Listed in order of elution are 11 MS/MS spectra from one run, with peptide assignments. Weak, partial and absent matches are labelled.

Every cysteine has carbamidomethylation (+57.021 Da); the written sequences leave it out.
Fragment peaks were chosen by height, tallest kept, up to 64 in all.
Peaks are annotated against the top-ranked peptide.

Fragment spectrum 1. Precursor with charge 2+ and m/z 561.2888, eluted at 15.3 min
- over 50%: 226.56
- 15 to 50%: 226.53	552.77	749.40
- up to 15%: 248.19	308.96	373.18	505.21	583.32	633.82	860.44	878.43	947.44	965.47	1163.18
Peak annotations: nothing assigned
Rank 1: not identified

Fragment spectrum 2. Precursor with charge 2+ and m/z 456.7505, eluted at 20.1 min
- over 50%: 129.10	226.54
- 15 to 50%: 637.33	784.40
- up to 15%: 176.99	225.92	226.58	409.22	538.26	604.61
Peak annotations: 409.22: y(3) +AYR, 538.26: y(4) +E, 637.33: y(5) +V, 784.40: y(6) +F
Rank 1: KFVEAYR - 0.98
Precursor error: -0.1 ppm | Species: Fervidobacterium changbaicum | Order not fixed by the main ion series: A5-R7

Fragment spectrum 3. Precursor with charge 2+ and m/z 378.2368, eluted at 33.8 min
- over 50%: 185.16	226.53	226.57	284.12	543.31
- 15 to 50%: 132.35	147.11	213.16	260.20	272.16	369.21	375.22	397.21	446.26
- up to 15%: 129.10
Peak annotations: 147.11: y(1) +K, 260.20: y(2) +L, 375.22: y(3) +D, 446.26: y(4) +A, 543.31: y(5) +P, 272.16: y(5)²⁺, 213.16: b(2) +VL, 129.10: y(1)-H2O, 185.16: a(2), 284.12: int PAD, 397.21: int LPAD
Rank 1: VLPADLK - 0.90
Precursor error: +0.2 ppm | Species: Fervidobacterium changbaicum | Order not fixed by the main ion series: V1-L2

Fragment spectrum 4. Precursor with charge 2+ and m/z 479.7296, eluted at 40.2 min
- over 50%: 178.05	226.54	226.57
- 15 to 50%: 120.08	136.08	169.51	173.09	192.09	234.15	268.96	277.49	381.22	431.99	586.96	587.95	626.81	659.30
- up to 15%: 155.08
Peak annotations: 234.15: y(2) +SK, 381.22: y(3) +F, 659.30: y(5) +DY, 173.09: a(2), 120.08: F immonium, 136.08: Y immonium
Rank 1: EAVDYFSK - 0.65

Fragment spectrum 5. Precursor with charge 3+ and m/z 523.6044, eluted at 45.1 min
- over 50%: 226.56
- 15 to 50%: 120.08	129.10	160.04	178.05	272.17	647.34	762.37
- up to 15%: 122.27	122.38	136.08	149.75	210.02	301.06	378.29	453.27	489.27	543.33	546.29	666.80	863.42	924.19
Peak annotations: nothing assigned
Rank 1: no confident match

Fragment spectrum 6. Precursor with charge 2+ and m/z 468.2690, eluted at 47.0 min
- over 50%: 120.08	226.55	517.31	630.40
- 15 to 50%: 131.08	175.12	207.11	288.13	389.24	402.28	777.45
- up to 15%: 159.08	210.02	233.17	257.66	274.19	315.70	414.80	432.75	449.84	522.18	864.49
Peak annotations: 175.12: y(1) +R, 274.19: y(2) +V, 777.45: y(6), 389.24: y(6)²⁺, 864.49: y(7) +S, 432.75: y(7)²⁺, 159.08: b(2) +AS, 517.31: y(4)-NH3, 131.08: a(2), 120.08: F immonium
Rank 1: ASDKFIVR - 0.60

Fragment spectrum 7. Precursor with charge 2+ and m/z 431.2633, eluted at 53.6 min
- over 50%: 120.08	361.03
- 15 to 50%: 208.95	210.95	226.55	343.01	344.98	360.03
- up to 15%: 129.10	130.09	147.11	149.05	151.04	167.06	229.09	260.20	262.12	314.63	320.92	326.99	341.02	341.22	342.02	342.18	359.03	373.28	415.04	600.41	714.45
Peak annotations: 147.11: y(1) +K, 260.20: y(2) +L, 373.28: y(3) +L, 600.41: y(5) +NL, 714.45: y(6) +N, 262.12: b(2) +FN, 129.10: y(1)-H2O, 130.09: y(1)-NH3, 341.22: int NLL, 342.18: int NNL, 120.08: F immonium
Rank 1: FNNLLLK - 0.85
Precursor error: +0.1 ppm | Species: Fervidobacterium changbaicum | Order not fixed by the main ion series: N3-L4

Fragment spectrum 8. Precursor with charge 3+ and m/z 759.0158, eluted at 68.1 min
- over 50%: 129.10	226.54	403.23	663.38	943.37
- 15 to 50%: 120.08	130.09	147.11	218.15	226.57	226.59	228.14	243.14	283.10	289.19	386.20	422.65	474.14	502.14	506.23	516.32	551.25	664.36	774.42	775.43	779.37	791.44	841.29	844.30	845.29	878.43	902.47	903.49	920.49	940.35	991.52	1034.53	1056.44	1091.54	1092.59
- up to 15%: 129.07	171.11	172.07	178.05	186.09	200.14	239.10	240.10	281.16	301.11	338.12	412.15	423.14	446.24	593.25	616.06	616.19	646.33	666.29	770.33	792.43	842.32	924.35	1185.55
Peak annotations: nothing assigned
Rank 1: no confident match

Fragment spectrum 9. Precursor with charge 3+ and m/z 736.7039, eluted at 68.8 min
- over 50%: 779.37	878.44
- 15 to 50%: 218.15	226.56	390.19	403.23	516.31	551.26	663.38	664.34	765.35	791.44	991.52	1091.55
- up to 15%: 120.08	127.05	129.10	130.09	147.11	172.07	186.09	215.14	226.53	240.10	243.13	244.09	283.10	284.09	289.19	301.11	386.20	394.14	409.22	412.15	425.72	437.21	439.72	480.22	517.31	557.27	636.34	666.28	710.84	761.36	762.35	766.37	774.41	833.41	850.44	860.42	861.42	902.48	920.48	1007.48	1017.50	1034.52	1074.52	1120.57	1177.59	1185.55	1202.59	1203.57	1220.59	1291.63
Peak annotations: nothing assigned
Rank 1: unidentified

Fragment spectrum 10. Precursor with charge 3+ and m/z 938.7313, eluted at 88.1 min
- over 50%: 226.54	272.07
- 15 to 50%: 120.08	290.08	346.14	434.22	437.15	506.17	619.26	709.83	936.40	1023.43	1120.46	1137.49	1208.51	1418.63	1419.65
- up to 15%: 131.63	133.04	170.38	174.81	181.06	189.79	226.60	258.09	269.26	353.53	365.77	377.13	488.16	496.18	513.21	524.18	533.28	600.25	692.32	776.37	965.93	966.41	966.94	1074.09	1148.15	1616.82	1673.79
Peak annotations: nothing assigned
Rank 1: no confident match

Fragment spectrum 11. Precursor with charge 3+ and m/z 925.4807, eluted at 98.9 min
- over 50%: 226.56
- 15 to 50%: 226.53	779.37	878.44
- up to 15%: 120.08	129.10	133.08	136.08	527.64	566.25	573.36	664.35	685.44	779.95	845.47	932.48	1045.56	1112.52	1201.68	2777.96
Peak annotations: nothing assigned
Rank 1: no reliable match

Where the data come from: This one is from Fervidobacterium changbaicum. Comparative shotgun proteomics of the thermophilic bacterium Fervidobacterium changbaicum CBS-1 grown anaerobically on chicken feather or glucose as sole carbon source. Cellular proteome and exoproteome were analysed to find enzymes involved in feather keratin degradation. For digestion, trypsin was used. Data acquired on Orbitrap Exploris 480.